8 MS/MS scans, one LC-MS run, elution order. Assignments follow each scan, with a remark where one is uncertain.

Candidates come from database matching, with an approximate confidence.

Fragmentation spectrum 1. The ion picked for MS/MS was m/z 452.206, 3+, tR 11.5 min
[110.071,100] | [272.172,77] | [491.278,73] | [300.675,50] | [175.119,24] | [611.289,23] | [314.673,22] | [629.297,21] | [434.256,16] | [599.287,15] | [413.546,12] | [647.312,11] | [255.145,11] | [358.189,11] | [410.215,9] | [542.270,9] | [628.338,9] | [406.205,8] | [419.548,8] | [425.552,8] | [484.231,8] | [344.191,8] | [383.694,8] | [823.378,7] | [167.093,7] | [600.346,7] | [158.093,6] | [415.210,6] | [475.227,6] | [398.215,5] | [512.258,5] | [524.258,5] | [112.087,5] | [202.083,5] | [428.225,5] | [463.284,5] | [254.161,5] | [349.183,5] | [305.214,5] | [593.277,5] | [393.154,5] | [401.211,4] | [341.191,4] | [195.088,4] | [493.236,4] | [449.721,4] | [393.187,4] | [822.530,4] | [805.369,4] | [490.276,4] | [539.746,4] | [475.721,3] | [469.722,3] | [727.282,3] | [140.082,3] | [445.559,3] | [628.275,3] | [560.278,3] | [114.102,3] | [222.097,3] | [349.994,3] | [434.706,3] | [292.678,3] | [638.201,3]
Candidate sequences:
1. (tmtpro)-EGHSNSS(ph)PR (confidence 0.90)
2. (tmtpro)-EGHSNS(ph)SPR (confidence 0.05)
These differ only in where the modification sits.
Fragment assignments under the best match: {"110.071": "imm(H)", "112.087": "imm(R-NH3)", "158.093": "y1-NH3", "167.093": "internal-GH-CO", "175.119": "y1", "195.088": "internal-GH", "202.083": "internal-SN", "254.161": "y2-H2O", "255.145": "y2-NH3", "272.172": "y2", "305.214": "tag ion", "314.673": "b3++", "341.191": "y3-H3PO4", "349.183": "b4-H2O++", "358.189": "b4++", "406.205": "b5-H2O++", "415.210": "b5++", "419.548": "precursor-H3PO4+++", "428.225": "y4-H3PO4", "434.256": "b1", "449.721": "b6-H2O++", "463.284": "a2", "491.278": "b2", "493.236": "b7-H3PO4++", "542.270": "y5-H3PO4", "600.346": "a3", "628.338": "b3", "629.297": "y6-H3PO4", "727.282": "y6", "823.378": "y8-H3PO4"}

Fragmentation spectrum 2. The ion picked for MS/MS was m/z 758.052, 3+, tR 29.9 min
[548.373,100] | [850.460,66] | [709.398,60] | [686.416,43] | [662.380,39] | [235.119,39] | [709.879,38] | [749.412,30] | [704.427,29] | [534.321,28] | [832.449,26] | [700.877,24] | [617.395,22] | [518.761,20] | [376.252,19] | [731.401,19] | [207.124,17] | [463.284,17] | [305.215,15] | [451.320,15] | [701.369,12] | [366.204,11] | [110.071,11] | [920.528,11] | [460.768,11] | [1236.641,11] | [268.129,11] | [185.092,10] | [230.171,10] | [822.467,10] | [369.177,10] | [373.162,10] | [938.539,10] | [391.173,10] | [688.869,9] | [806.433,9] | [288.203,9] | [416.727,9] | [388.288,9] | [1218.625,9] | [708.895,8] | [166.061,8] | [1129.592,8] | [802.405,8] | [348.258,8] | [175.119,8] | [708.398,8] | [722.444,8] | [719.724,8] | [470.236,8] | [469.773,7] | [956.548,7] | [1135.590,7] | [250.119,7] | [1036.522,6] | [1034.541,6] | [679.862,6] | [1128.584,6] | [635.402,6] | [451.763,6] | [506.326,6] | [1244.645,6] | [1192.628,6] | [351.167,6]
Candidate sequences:
1. (tmtpro)-ASAQSTPSTTPHSS(ph)PK(tmtpro) (confidence 0.70)
2. (tmtpro)-ASAQSTPSTTPHS(ph)SPK(tmtpro) (confidence 0.25)
These differ only in where the modification sits.
Fragment assignments under the best match: {"110.071": "imm(H)", "185.092": "internal-PS", "207.124": "internal-PH-CO", "235.119": "internal-PH", "305.215": "tag ion", "348.258": "a1", "376.252": "b1", "451.320": "y1", "463.284": "b2", "469.773": "y6-H3PO4++", "470.236": "y5++", "506.326": "a3", "518.761": "y6++", "534.321": "b3", "548.373": "y2", "617.395": "y3-H3PO4", "662.380": "b4", "704.427": "y4-H3PO4", "731.401": "b5-H2O", "749.412": "b5", "802.405": "y4", "822.467": "a6", "832.449": "b6-H2O", "850.460": "b6", "938.539": "y6-H3PO4", "1034.541": "b8", "1036.522": "y6", "1135.590": "b9", "1218.625": "b10-H2O", "1236.641": "b10"}

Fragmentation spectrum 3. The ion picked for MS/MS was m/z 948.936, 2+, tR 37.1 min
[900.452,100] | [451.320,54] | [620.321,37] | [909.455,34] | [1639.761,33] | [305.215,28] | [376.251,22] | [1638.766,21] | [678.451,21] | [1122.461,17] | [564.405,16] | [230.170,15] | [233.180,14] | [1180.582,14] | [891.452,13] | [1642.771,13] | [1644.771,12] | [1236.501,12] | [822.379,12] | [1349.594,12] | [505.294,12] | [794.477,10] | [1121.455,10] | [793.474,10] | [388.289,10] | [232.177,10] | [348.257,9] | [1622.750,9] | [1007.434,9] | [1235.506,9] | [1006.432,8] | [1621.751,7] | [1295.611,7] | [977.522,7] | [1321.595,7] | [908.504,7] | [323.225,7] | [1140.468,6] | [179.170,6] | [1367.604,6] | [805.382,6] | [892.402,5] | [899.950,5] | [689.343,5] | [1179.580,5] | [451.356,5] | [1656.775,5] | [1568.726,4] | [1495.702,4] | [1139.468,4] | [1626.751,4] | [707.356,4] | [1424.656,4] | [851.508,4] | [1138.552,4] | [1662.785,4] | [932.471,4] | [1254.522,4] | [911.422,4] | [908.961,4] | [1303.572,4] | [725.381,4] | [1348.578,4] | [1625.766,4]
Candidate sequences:
1. (tmtpro)-AEDSDS(ph)DDNIK(tmtpro) (confidence 0.99)
Fragment assignments: {"305.215": "tag ion", "348.257": "a1", "376.251": "b1", "451.320": "y1", "505.294": "b2", "564.405": "y2", "620.321": "b3", "678.451": "y3", "689.343": "b4-H2O", "707.356": "b4", "793.474": "y4", "794.477": "y4 iso1", "822.379": "b5", "899.950": "precursor-H3PO4++", "908.504": "y5", "977.522": "y6-H3PO4", "1006.432": "b7-H3PO4", "1007.434": "b7-H3PO4 iso1", "1121.455": "b8-H3PO4", "1179.580": "y8-H3PO4", "1235.506": "b9-H3PO4", "1236.501": "b9-H3PO4 iso1", "1348.578": "b10-H3PO4"}

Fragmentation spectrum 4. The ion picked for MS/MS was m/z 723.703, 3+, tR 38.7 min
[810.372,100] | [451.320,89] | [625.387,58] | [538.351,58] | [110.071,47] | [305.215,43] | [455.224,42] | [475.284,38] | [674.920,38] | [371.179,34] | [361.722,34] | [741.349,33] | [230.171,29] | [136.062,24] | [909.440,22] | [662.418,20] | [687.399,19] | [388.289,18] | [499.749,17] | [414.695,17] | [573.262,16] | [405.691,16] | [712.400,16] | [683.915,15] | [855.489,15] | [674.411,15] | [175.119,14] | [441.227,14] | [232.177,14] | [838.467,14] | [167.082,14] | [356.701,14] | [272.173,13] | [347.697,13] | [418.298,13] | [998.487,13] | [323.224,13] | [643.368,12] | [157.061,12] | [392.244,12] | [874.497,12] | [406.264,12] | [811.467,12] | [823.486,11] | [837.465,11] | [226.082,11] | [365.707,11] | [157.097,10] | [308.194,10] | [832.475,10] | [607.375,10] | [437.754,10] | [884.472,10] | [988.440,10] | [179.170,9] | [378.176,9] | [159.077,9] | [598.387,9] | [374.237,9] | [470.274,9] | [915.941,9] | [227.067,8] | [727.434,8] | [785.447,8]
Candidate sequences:
1. (tmtpro)-TS(ph)PASVASSSSTPSSK(tmtpro) (confidence 0.99)
Fragment assignments: {"305.215": "tag ion", "361.722": "y4++", "406.264": "b1", "451.320": "y1", "475.284": "b2-H3PO4", "538.351": "y2", "573.262": "b2", "607.375": "y3-H2O", "625.387": "y3", "643.368": "b4-H3PO4", "741.349": "b4", "810.372": "b5-H2O", "823.486": "y5", "909.440": "b6-H2O", "998.487": "b7"}

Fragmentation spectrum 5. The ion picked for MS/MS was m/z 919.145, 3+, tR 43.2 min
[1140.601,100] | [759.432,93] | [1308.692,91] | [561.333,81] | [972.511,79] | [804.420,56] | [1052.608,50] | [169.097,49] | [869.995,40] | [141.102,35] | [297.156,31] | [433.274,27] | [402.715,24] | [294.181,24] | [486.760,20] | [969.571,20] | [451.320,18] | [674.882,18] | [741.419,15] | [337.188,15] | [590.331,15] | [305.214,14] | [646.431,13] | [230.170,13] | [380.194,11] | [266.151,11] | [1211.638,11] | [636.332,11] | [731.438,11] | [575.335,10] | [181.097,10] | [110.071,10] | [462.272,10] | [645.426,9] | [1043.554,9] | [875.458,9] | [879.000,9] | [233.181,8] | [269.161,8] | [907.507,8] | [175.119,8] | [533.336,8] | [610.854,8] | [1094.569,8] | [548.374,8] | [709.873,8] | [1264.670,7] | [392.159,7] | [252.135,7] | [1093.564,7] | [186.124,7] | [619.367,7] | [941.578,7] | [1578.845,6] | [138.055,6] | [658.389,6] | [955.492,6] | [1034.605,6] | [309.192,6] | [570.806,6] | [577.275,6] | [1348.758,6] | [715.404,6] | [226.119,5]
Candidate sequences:
1. (tmtpro)-QQPTPLT(ph)PAQPAPAPAPATTTGTR with an M+1 precursor (confidence 0.99)
Fragment assignments: {"141.102": "internal-PA-CO", "169.097": "internal-PA", "175.119": "y1", "226.119": "internal-QP", "266.151": "internal-PAP", "297.156": "internal-PAQ", "305.214": "tag ion", "337.188": "internal-PAPA", "392.159": "internal-PLT(ph)", "402.715": "y8++", "433.274": "b1", "486.760": "y10++", "533.336": "a2", "561.333": "b2", "570.806": "y12++", "636.332": "y6", "658.389": "b3", "709.873": "y15-H2O++", "731.438": "a4", "741.419": "b4-H2O", "759.432": "b4", "804.420": "y8", "875.458": "y9", "941.578": "a6", "955.492": "y10-NH3", "969.571": "b6", "972.511": "y10", "1043.554": "y11", "1052.608": "b7-H3PO4", "1140.601": "y12", "1211.638": "y13", "1308.692": "y14", "1348.758": "b10-H3PO4"}

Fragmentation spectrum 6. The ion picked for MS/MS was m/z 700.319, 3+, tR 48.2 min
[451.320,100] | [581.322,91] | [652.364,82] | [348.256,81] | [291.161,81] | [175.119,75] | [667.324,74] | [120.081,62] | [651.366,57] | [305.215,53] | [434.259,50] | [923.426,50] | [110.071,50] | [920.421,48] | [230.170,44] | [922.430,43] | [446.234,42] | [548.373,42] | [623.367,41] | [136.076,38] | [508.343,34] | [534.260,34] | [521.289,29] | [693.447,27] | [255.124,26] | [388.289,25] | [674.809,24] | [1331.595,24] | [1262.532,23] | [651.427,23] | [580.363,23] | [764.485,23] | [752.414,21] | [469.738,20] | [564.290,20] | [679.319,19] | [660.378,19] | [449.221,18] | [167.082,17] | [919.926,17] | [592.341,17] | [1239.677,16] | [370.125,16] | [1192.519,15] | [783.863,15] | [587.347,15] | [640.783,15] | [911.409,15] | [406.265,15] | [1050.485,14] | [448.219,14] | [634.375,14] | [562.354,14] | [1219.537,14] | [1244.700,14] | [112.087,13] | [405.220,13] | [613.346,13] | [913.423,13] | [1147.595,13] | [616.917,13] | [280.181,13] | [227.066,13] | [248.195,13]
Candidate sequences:
1. (tmtpro)-EFAPS(ph)DEELDSYRR with an M+1 precursor (confidence 0.99)
Fragment assignments: {"112.087": "imm(R-NH3)", "120.081": "imm(F)", "136.076": "imm(Y)", "175.119": "y1", "291.161": "y4++", "305.215": "tag ion", "405.220": "y6++", "406.265": "a1", "434.259": "b1", "469.738": "y7++", "534.260": "y8++", "564.290": "y4-NH3", "581.322": "b2", "652.364": "b3", "667.324": "precursor-H3PO4+++", "674.809": "y11-H3PO4++", "679.319": "y5-NH3", "783.863": "y13-H3PO4++", "1050.485": "y8-NH3"}

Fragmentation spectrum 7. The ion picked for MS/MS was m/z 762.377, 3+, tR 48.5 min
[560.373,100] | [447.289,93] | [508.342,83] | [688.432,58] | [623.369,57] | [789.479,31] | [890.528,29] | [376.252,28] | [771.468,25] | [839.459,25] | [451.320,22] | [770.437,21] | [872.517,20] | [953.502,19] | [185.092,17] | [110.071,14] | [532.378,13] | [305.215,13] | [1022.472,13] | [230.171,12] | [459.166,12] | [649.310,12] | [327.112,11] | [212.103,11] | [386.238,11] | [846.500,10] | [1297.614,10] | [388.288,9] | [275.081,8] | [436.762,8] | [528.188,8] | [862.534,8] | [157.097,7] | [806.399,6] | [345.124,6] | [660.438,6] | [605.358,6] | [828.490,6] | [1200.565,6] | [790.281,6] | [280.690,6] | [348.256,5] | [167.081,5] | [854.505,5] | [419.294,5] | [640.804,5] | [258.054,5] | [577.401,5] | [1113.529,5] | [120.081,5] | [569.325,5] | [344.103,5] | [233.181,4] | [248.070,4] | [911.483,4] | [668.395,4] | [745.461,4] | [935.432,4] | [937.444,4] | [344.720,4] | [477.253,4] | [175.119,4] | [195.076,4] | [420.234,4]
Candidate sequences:
1. (tmtpro)-AAIQTTPSC(cam)NS(ph)FDGK(tmtpro) (confidence 0.99)
Fragment assignments: {"120.081": "imm(F)", "157.097": "internal-PS-CO", "167.081": "internal-PS-H2O", "185.092": "internal-PS", "248.070": "internal-SC(cam)", "275.081": "internal-C(cam)N", "305.215": "tag ion", "327.112": "internal-PSC(cam)-H2O", "345.124": "internal-PSC(cam)", "348.256": "a1", "376.252": "b1", "419.294": "a2", "420.234": "y5-H3PO4++", "447.289": "b2", "451.320": "y1", "459.166": "internal-PSC(cam)N", "477.253": "y6-H3PO4++", "508.342": "y2", "532.378": "a3", "560.373": "b3", "605.358": "y3-H2O", "623.369": "y3", "649.310": "y9-H3PO4++", "660.438": "a4", "688.432": "b4", "770.437": "y4", "771.468": "b5-H2O", "789.479": "b5", "839.459": "y5-H3PO4", "862.534": "a6", "872.517": "b6-H2O", "890.528": "b6", "937.444": "y5", "953.502": "y6-H3PO4", "1113.529": "y7-H3PO4", "1200.565": "y8-H3PO4", "1297.614": "y9-H3PO4"}

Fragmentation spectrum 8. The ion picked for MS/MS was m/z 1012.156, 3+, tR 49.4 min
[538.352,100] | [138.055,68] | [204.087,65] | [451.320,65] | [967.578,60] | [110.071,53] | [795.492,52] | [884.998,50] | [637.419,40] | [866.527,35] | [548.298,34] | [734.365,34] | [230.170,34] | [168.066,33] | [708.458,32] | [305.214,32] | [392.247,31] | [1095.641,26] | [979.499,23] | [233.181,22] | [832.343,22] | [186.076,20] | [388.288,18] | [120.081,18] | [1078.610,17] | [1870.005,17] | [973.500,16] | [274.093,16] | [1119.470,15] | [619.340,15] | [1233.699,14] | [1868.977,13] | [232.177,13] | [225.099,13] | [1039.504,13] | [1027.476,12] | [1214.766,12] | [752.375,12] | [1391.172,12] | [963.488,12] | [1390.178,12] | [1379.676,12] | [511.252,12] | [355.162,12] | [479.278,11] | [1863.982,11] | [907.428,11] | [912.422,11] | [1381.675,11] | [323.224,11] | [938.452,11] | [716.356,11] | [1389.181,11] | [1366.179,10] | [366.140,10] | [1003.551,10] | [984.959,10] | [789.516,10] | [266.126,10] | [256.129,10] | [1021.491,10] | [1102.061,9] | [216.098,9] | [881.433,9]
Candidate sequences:
1. (tmtpro)-SSS(ph)ADFGTFNTSQSHQTASAVSK(tmtpro) with an M+1 precursor (confidence 0.95)
Fragment assignments: {"110.071": "imm(H)", "120.081": "imm(F)", "216.098": "internal-NT", "225.099": "internal-SH", "266.126": "internal-HQ", "305.214": "tag ion", "392.247": "b1", "451.320": "y1", "479.278": "b2", "538.352": "y2", "548.298": "b3-H3PO4", "619.340": "b4-H3PO4", "637.419": "y3", "708.458": "y4", "734.365": "b5-H3PO4", "795.492": "y5", "832.343": "b5", "866.527": "y6", "881.433": "b6-H3PO4", "938.452": "b7-H3PO4", "967.578": "y7", "984.959": "b16-H3PO4++", "1039.504": "b8-H3PO4", "1078.610": "y8-NH3", "1095.641": "y8", "1119.470": "b8-H2O"}

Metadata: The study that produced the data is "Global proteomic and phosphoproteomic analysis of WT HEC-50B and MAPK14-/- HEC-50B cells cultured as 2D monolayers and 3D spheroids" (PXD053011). The sample is from Homo sapiens. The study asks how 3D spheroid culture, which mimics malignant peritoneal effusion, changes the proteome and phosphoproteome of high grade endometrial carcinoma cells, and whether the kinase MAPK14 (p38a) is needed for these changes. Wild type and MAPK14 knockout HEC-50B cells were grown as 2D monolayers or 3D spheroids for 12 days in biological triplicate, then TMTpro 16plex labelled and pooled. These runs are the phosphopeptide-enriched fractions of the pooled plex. Conditions of this sample: strain: HEC-50B; material: cells; time: 12 days culture; extract: phosphopeptides (Fe-NTA enrichment); mixed conditions: wild type and MAPK14 knockout, 2D monolayer and 3D spheroid; fraction: 3. Cleaved with trypsin. The instrument in this experiment was Orbitrap Exploris 480; ions were fragmented by HCD.